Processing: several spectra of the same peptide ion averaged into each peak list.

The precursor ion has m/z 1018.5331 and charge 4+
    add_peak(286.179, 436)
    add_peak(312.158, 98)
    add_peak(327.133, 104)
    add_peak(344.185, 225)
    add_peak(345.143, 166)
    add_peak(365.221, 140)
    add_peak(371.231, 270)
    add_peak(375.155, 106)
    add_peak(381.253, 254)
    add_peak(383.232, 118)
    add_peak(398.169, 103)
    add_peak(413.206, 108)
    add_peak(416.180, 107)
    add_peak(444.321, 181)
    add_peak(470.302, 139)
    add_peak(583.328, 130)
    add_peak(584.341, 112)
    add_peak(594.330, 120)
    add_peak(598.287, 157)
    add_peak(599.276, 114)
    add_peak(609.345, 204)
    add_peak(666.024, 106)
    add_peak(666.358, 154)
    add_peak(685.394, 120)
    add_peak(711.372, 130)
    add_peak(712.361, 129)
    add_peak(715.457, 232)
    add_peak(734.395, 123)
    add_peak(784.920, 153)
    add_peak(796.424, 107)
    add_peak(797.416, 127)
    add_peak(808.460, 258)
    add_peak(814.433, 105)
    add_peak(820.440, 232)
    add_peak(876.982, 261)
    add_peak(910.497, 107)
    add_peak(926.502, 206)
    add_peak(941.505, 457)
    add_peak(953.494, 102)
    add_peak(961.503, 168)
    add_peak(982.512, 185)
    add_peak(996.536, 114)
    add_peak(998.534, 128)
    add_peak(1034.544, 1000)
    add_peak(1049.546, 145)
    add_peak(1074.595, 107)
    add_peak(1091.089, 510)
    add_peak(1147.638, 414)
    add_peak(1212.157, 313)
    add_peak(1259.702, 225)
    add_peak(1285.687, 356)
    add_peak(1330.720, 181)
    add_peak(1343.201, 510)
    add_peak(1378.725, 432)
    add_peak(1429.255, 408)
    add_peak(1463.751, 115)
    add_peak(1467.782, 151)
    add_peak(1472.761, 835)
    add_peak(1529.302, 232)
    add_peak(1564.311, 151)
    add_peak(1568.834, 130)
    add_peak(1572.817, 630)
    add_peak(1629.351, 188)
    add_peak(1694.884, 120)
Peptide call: VVSLANTEISLSTADFELLWELATHAGQIMDRDALLK
Certainty: very high
Elemental formula: C181H292N46O58S; Monoisotopic mass: 4070.1034 Da; Share of listed intensity explained: 78%; Bonds covered: 26 of 36; Residues whose order the peaks leave open: V1-S3, L4-A5, G27-Q28, I29-D31, R32-D33, A34-K37
Matched peaks: 1034.544 y18²⁺, 1472.761 y26²⁺, 1572.817 y28²⁺, 1343.201 y23²⁺, 1091.089 y19²⁺, 941.505 y17²⁺, 286.179 b3, 1378.725 y24²⁺, 1147.638 y20²⁺, 1429.255 y25²⁺, 1285.687 y22²⁺, 1212.157 y21²⁺, 371.231 int VSLA, 876.982 y16²⁺, 381.253 b4-H2O, 820.440 y15²⁺, 715.457 y6, 1529.302 y27²⁺, 1259.702 y11, 344.185 int TEI, 1629.351 y29²⁺, 1330.720 y12, 444.321 y4, 345.143 int NTE, 784.920 y14²⁺, 1467.782 y13, 1564.311 y28-NH3²⁺, 470.302 b5, 1568.834 y14, 797.416 b8-NH3, 734.395 y13²⁺, 685.394 b7, 1463.751 y26-H2O²⁺, 996.536 b10-H2O, 584.341 b6, 796.424 b8-H2O, 910.497 b9-NH3, 416.180 int ANTE, 1074.595 y9, 375.155 int STAD, 814.433 b8, 327.133 int NTE-H2O

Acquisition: Species sampled: Escherichia coli. Fragmented using HCD.